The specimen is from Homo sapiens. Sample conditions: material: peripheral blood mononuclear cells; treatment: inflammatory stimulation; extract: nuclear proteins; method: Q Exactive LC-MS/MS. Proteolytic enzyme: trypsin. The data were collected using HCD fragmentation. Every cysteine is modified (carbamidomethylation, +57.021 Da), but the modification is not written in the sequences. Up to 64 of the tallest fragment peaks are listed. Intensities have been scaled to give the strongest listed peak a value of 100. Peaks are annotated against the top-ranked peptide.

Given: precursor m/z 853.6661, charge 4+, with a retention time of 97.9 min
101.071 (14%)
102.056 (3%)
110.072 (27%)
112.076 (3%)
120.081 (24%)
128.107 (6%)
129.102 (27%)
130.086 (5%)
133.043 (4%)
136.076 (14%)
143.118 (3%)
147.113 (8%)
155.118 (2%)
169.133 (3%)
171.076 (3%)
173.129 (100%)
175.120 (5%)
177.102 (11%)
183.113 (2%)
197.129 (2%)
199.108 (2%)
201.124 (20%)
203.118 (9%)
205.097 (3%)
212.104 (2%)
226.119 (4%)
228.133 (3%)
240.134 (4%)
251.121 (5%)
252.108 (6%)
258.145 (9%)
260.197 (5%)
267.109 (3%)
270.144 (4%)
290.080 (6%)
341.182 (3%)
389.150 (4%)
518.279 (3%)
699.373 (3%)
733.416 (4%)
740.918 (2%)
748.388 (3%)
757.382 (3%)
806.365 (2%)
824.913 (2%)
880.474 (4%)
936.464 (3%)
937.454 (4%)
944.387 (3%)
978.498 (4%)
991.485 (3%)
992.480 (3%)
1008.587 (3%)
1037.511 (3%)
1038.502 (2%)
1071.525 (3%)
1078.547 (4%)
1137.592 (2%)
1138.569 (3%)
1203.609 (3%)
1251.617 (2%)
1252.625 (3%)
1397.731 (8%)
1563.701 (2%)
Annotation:
ion	m/z
y1 +K	147.113
y2 +L	260.197
y4 +EE	518.279
y6 +SK	733.416
y7 +F	880.474
y8 +K	1008.587
y11 +PYE	1397.731
y11++	699.373
y13++ +HN	824.913
b2 +TV	201.124
b3 +G	258.145
y1-H2O	129.102
y1-NH3	130.086
y15-NH3++	937.454
b2-H2O	183.113
b3-H2O	240.134
a2	173.129
internal GF-CO	177.102
internal GF	205.097
internal NP	212.104
internal HN	252.108
internal EH	267.109
E immonium	102.056
H immonium	110.072
F immonium	120.081
Y immonium	136.076
Candidate peptides:
1. TVGFGTNNSEHITYLEHNPYEKFSKEELK (very likely, 90%)
PTMs: none | Theoretical neutral mass: 3410.6419 Da | Intensity explained: 69% | Bonds covered: 10 of 28 | Protein match: Cell division cycle 5-like protein (CDC5L, Q99459) | Organism: Homo sapiens